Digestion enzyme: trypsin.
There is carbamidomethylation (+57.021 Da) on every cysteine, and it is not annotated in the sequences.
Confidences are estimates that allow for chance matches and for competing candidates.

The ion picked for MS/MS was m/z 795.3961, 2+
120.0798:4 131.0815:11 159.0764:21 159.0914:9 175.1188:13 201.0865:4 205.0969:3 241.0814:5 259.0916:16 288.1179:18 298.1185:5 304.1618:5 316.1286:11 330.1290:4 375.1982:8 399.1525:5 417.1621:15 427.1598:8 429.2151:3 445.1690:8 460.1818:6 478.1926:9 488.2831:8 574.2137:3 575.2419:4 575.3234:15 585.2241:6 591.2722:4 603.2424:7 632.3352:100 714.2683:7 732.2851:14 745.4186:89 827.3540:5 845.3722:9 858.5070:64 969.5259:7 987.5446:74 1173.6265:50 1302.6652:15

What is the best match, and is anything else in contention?
SAEEWEILGSLAER
Chance of being right: 99%
Also possible: -

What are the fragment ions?
175.12	y1
304.16	y2
375.20	y3
488.28	y4
632.34	y6
745.42	y7
858.51	y8
987.54	y9
1173.63	y10
1302.67	y11
159.08	b2
288.12	b3
417.16	b4
603.24	b5
732.29	b6
845.37	b7
969.53	y9-H2O
399.15	b4-H2O
585.22	b5-H2O
714.27	b6-H2O
827.35	b7-H2O
131.08	a2
575.24	a5
201.09	internal AE
241.08	internal EE-H2O
259.09	internal EE
298.12	internal EW-H2O
316.13	internal EW
330.13	internal AEE
427.16	internal EEW-H2O
429.22	internal WEI
445.17	internal EEW
574.21	internal EEWE
159.09	imm W

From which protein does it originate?
Uncharacterized protein (SMACR_01089, A0A8S8ZFK4), residues 548 to 561.